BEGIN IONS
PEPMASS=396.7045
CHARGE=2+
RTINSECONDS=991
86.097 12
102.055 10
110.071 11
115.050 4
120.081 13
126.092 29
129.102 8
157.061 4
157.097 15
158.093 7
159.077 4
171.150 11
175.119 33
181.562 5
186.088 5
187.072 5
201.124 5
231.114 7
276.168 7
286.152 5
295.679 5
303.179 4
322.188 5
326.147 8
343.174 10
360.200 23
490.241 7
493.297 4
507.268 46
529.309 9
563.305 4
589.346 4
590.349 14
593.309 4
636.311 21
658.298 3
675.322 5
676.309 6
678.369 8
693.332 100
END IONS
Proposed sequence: VGEFGQR - 0.99
Error: +2.3 ppm
Cleavages seen: 6 of 6
Protein: ADP-ribosylation factor GTPase-activating protein effector protein 2 (AGE2, P40529)
Residues: 219-225
Assignments:
693.332,y6
507.268,y4
175.119,y1
360.200,y3
636.311,y5
157.097,b2
120.081,immonium F
343.174,y3-17
102.055,immonium E
129.102,a2
490.241,y4-17
158.093,y1-17
676.309,y6-17
675.322,y6-18
187.072,int GE
186.088,int GQ
286.152,y2-17
159.077,int GE-28
303.179,y2

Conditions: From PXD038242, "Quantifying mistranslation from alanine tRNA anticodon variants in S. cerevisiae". Biological source: Saccharomyces cerevisiae. The study measures how much alanine is wrongly incorporated into yeast proteins when cells express one of 57 alanine tRNAs with altered anticodons. Each strain carries a single-copy plasmid with one tRNA variant under doxycycline induction, and the proteome is analysed by LC-MS/MS to detect substitutions of the codon-specified amino acid by alanine. Bead-beating lysis, reduction/alkylation, LysC digestion (or Sulfo-NHS acetylation plus trypsin for Lys variants), C18 stage-tip desalting; C18 nanoLC 95-min gradient, Orbitrap Eclipse data-dependent HCD MS/MS. Sample details: material: cells; medium: medium lacking leucine and uracil. The protease here was trypsin. Acquisition details: instrument Orbitrap Eclipse, fragmentation HCD.